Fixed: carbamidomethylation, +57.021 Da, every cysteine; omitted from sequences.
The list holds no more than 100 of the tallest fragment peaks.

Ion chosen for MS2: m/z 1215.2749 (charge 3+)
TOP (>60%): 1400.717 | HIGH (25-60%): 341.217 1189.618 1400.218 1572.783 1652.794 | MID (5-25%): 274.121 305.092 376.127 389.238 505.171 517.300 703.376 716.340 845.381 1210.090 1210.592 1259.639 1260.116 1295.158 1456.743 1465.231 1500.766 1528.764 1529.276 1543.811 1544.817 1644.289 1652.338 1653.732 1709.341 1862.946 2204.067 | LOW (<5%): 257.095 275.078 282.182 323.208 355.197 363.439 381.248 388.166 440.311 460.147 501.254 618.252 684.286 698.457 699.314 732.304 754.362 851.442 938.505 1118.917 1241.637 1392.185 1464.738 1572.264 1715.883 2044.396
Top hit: NIICSGAEPLAVTDNLNFGNPEKPEIFWQIEK
Confidence in the match: strong
PTMs: only the fixed ones
Chemical formula: C164H251N41O51S
Calculated mass: 3642.8028 Da
Share of listed intensity explained: 60%
Bonds covered: 13 of 31
Source protein: Phosphoribosylformylglycinamidine synthase subunit PurL (purL, P12042)
Location: 487-518
Species: Bacillus subtilis
Order not shown by the fragments: N1-I3, G6-A7, P9-L10, T13-N20, P21-K23, P24-F27, I30-K32
What each peak is:
- y24++ isotope, 1400.717
- b3+, 341.217
- y24++, 1400.218
- y9+, 1189.618
- y12+ isotope, 1544.817
- y12+, 1543.811
- y20++ isotope, 1210.592
- y27++ isotope, 1529.276
- b8+, 845.381
- y4+, 517.300
- y20++, 1210.090
- y27++, 1528.764
- int. CSG, 305.092
- b7+, 716.340
- y5+, 703.376
- y3+, 389.238
- int. CSGA, 376.127
- y22++, 1295.158
- y21++, 1259.639
- y28++, 1572.264
- b7-NH3+, 699.314
- y25++, 1464.738
- int. PLA, 282.182
- b4+, 501.254
- b3-H2O+, 323.208
- int. PEK, 355.197
- int. PLAV, 381.248

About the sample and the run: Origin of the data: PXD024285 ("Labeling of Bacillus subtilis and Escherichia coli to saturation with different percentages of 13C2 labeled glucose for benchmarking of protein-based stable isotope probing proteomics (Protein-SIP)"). Species listed for the study: Escherichia coli and Bacillus subtilis subsp. subtilis 6051-HGW. Recorded for this sample: strain: ATCC 6051; material: cells; medium: Bacillus minimal medium with glucose; treatment: glucose-2-13C labeling; dose: 0% 13C2 glucose (natural abundance). The digestion used trypsin. Instrument and fragmentation method: Q Exactive Plus, HCD.